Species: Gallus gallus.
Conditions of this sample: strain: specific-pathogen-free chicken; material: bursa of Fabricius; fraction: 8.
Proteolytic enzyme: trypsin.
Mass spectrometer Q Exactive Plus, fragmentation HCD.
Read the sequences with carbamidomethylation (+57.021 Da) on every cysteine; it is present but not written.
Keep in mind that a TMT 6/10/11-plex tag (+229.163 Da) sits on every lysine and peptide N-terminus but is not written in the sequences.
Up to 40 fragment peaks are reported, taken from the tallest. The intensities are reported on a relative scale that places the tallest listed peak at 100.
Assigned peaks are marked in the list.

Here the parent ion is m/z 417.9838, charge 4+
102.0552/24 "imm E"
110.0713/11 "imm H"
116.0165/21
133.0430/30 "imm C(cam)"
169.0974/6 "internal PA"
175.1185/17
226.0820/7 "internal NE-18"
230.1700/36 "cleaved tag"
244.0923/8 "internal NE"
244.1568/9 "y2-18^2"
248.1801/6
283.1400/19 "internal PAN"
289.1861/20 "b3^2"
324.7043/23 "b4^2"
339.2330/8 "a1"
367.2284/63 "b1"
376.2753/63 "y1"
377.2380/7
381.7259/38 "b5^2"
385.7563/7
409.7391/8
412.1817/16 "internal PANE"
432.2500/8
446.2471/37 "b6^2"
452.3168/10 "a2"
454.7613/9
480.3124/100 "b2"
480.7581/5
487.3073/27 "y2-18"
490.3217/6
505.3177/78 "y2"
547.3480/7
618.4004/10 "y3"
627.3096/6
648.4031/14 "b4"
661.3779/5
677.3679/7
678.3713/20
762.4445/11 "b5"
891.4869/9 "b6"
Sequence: HIPANECIEK, probability 99%
Molecular formula: C67[13C]8H123N17[15N]2O21S
Calculated monoisotopic mass: 1667.9071 Da
Explained intensity: 83%
Bond coverage: 9 of 9
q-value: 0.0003